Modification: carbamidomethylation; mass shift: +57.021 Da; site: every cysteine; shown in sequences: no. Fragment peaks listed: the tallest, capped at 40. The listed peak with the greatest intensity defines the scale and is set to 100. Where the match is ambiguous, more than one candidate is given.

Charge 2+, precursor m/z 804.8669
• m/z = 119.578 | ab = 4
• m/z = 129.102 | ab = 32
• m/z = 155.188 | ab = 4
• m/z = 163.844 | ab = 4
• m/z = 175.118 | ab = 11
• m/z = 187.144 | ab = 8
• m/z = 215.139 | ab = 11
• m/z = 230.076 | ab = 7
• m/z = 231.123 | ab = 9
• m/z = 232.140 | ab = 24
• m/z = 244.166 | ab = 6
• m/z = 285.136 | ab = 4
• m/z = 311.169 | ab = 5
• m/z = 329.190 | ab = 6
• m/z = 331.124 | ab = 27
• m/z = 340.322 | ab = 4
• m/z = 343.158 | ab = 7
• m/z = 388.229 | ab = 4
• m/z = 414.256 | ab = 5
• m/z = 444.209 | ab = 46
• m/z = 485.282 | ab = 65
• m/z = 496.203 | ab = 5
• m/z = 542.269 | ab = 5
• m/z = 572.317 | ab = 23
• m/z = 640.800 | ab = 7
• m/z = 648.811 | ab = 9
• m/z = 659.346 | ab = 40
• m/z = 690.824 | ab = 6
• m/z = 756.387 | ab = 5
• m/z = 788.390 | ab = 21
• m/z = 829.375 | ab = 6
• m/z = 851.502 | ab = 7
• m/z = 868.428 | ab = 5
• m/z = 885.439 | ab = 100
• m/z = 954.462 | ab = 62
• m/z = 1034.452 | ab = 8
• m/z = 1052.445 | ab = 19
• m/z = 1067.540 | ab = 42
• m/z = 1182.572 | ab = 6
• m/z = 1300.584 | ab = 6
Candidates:
#1 LTNDIS[Phospho]PESSPGVGR (prob. 99%)
Mods: phosphorylation on S6
Formula: C63H106N19O28P
Calculated mass: 1607.7192 Da
Matched intensity: 79%
Bonds covered: 11 of 14
Precursor neutral mass: 1607.719 Da
Assigned peaks:
175.118,y1
187.144,a2
215.139,b2
230.076,int ND
232.140,y2
311.169,b3-H2O
331.124,int TND
343.158,int NDI
388.229,y4
444.209,b4
485.282,y5
572.317,y6
648.811,y13-H3PO4^2
659.346,y7
788.390,y8
885.439,y9
954.462,y10-H3PO4
1052.445,y10
1067.540,y11-H3PO4
1182.572,y12-H3PO4

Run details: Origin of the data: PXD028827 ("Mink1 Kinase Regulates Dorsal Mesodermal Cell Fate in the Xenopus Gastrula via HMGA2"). The sample material stems from Xenopus tropicalis. Conditions of this sample: material: whole embryo lysate, soluble fraction; genotype: mink1 crispant; treatment: Cas9 with mink1 sgRNA injection; time: stage 10. Acquisition instrument: LTQ Orbitrap Elite.